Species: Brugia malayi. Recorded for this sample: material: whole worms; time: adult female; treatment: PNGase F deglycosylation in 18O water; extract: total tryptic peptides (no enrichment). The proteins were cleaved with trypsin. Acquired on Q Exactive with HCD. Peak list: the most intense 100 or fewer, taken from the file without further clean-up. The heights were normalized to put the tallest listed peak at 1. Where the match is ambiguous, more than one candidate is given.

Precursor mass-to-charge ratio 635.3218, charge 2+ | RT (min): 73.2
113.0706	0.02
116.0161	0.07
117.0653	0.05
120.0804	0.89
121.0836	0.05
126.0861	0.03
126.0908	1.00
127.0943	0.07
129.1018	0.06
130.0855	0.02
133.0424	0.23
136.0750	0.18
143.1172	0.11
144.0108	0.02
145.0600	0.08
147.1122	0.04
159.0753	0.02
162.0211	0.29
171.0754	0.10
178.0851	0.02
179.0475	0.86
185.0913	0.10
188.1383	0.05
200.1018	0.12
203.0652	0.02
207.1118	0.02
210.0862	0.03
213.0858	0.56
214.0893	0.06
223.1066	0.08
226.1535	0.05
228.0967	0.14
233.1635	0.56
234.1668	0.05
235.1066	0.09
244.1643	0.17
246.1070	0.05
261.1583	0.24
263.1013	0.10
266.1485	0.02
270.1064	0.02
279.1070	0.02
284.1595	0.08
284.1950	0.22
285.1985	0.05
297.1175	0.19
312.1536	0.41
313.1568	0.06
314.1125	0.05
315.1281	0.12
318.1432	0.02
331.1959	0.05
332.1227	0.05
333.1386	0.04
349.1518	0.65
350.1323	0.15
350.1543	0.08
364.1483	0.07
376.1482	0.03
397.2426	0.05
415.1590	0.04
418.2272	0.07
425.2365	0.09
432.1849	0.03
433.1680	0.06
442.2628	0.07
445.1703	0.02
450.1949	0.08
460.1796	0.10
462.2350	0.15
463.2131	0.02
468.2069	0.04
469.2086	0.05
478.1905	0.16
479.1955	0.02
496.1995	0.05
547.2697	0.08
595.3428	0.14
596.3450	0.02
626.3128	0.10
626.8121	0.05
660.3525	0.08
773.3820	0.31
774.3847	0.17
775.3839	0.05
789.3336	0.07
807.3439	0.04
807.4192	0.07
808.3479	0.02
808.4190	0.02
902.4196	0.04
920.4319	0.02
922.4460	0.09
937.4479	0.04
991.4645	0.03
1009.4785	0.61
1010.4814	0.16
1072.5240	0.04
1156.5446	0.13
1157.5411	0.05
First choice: IFSDFIESSPK, 0.99
PTMs: none
Chemical formula: C59H88N12O19
Share of listed intensity explained: 31%
Labelled peaks:
y1 147.1122
y2 244.1643
y3 331.1959
y4 418.2272
y5 547.2697
y6 660.3525
y7 807.4192
y8 922.4460
y9 1009.4785
y10 1156.5446
b2 261.1583
b4 463.2131
y1-H2O 129.1018
y1-NH3 130.0855
y2-H2O 226.1535
y9-H2O 991.4645
a2 233.1635
parent-H2O(2+) 626.3128
int(FSD-H2O) 332.1227
int(FSD) 350.1323
immonium F 120.0804
immonium F+i 121.0836
a2+i 234.1668
parent-H2O(2+)+i 626.8121
y7+i 808.4190
y9+i 1010.4814
y10+i 1157.5411